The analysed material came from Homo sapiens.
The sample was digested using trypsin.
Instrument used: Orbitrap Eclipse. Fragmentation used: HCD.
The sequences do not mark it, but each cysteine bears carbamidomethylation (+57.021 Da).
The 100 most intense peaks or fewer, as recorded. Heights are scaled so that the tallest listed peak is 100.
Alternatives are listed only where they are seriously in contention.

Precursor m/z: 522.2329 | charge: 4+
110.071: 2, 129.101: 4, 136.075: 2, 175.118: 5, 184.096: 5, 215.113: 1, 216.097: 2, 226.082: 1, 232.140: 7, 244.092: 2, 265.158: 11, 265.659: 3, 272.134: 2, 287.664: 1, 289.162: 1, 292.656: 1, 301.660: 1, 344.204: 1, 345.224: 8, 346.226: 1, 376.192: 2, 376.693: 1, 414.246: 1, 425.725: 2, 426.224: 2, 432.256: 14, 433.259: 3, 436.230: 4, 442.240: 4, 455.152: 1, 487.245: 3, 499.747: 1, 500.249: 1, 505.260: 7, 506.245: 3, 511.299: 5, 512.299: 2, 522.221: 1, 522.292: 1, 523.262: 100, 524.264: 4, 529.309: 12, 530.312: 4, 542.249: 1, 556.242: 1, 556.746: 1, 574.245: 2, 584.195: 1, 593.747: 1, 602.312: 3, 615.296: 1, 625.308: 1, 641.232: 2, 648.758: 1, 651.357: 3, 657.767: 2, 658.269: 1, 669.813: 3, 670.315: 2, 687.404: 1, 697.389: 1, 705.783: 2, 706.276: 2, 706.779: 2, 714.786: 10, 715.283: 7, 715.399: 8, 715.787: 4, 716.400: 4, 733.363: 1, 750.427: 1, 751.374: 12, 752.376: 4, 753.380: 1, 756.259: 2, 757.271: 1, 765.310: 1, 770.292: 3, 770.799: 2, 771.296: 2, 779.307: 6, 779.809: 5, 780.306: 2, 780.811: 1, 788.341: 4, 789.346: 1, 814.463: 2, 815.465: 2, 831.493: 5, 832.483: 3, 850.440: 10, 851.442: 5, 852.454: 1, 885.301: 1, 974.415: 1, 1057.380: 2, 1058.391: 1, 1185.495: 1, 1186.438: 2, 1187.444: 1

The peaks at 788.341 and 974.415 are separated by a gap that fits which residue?
The observed gap, 186.074, agrees with the residue mass of tryptophan (W), 186.079.

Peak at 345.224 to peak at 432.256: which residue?
That is a gap of 87.032, so it matches serine (S) (residue mass 87.032).

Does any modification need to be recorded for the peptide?
No, there is none to report.

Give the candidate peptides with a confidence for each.
NEKDSVDWHSDDEPSLGR (very high)

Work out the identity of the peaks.
110.071,imm(H)
175.118,y1
215.113,y2-NH3
216.097,a2
226.082,b2-H2O
232.140,y2
244.092,b2
265.158,y5^2
265.659,y5^2+i
345.224,y3
346.226,y3+i
414.246,y4-H2O
432.256,y4
433.259,y4+i
455.152,HSDD internal
511.299,y5-H2O
512.299,y5-H2O+i
529.309,y5
530.312,y5+i
556.242,b9^2
556.746,y10^2
574.245,b5
648.758,b11-NH3^2
705.783,b12-H2O^2
706.276,b12-NH3^2
706.779,b12-NH3^2+i
714.786,b12^2
715.283,b12^2+i
715.787,b12^2+2i
779.307,b13^2
779.809,b13^2+i
780.306,b13^2+2i
780.811,b13^2+3i
788.341,b7
789.346,b7+i
974.415,b8

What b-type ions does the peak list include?
b2, b5, b7, b8, b9, b12 and b13.

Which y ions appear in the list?
y1, y2, y3, y4, y5 and y10.

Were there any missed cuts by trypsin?
Yes, 1; the enzyme did not cut after K3.